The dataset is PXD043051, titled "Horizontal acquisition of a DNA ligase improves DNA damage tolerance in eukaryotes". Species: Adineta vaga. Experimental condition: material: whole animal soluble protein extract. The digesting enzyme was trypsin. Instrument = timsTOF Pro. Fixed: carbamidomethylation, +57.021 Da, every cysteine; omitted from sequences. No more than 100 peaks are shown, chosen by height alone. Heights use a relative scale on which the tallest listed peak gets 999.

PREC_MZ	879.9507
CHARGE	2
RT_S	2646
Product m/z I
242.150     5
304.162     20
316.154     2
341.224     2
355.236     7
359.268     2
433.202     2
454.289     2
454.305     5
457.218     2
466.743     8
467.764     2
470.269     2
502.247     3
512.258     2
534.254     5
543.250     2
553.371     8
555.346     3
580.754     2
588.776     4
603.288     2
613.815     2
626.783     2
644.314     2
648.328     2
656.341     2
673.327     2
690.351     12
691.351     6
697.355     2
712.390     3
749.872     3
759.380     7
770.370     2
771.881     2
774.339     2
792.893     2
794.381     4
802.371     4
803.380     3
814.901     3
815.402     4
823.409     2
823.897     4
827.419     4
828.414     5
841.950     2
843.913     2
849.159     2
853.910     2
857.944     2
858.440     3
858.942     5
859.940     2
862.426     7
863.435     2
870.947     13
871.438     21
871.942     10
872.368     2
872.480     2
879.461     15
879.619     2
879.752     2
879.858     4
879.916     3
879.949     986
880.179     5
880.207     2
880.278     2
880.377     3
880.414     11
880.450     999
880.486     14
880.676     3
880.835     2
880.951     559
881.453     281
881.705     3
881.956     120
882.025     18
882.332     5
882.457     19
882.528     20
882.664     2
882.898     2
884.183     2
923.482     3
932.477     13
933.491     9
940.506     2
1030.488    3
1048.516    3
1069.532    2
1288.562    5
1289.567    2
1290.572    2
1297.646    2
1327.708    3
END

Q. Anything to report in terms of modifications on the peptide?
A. No modifications to list.

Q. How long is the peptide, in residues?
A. It has 14 residues.

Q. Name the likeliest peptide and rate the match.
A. IQLVEEDLERTEER
Probability: 99%

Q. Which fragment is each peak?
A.
  242.150 b2
  304.162 y2
  355.236 b3
  433.202 y3
  454.305 b4
  466.743 y7 2+
  534.254 y4
  588.776 y9 2+
  673.327 y5-NH3
  690.351 y5
  691.351 y5 iso1
  712.390 b6
  759.380 y12 2+
  792.893 b13 2+
  802.371 y6-NH3
  803.380 y6-NH3 iso1
  814.901 y13-NH3 2+
  815.402 y13-NH3 2+ iso1
  823.409 y13 2+
  827.419 b7
  870.947 parent-H2O 2+
  871.438 parent-NH3 2+
  871.942 parent-NH3 2+ iso1
  879.949 parent 2+
  923.482 b8-NH3
  932.477 y7
  940.506 b8
  1030.488 y8-NH3
  1069.532 b9
  1288.562 y10-NH3
  1289.567 y10-NH3 iso1
  1290.572 y10-NH3 iso2